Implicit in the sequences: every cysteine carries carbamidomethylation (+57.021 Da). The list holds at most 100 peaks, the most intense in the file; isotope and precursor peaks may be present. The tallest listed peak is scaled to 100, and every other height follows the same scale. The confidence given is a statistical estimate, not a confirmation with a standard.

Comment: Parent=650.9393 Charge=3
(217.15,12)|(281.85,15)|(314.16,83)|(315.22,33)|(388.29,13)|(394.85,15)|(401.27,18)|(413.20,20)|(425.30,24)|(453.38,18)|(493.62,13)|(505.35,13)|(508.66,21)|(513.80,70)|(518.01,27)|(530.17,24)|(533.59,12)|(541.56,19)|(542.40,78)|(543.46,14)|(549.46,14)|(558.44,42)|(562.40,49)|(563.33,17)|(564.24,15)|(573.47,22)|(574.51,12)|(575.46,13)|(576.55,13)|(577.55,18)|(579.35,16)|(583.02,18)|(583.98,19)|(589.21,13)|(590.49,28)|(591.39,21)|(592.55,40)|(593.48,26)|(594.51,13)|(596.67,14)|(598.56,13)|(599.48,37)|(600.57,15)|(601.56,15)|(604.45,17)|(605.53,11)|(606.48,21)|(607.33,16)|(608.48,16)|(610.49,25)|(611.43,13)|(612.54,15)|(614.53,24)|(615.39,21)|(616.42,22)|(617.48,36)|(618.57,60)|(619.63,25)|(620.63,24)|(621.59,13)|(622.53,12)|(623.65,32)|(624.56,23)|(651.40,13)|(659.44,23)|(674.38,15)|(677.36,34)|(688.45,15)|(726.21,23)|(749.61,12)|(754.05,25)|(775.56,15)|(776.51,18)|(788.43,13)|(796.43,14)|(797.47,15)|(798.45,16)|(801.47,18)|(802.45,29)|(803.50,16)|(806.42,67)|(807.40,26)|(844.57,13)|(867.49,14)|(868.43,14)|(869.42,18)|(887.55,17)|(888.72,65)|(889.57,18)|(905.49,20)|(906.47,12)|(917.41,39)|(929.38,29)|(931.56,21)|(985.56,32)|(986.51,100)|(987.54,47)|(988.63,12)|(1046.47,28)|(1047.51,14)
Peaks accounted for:
- y3 +YSR, 425.30
- y4 +H, 562.40
- y5 +D, 677.36
- y6 +E, 806.42
- y7 +V, 905.49
- y9++ +DE, 575.46
- b3 +RED, 401.27
- b6 +ESG, 674.38
- b7 +Q, 802.45
- b8 +D, 917.41
- b9 +E, 1046.47
- b10++ +V, 573.47
- b15++, 888.72
- y6-H2O, 788.43
- y4 isotope, 563.33
- b7 isotope, 803.50
- y6 isotope, 807.40
- y7 isotope, 906.47
- b9 isotope, 1047.51
Leading candidate: REDESGQDEVEDHYSR
Match probability: 99%
Modified residues: none | Molecular formula: C77H115N25O35 | Mass error: -1.4 ppm | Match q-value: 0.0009 | Species: Saccharomyces cerevisiae

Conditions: Species: Saccharomyces cerevisiae. Cryogenic lysis, DSSO crosslinking, GFP-Trap pull-down with stringent urea washes, on-bead reduction, alkylation and trypsin digestion, desalting; nanoLC C18 reversed-phase on LTQ-Orbitrap Velos Pro, positive mode, DDA top-20 CID. The sample: material: cells; treatment: DSSO crosslinking 2.5 mM; extract: GFP-Trap pull-down. The digest was prepared with trypsin. The spectra come from LTQ Orbitrap Velos, and fragmentation was by CID. Low-resolution MS/MS; allow 0.5 m/z on fragment masses.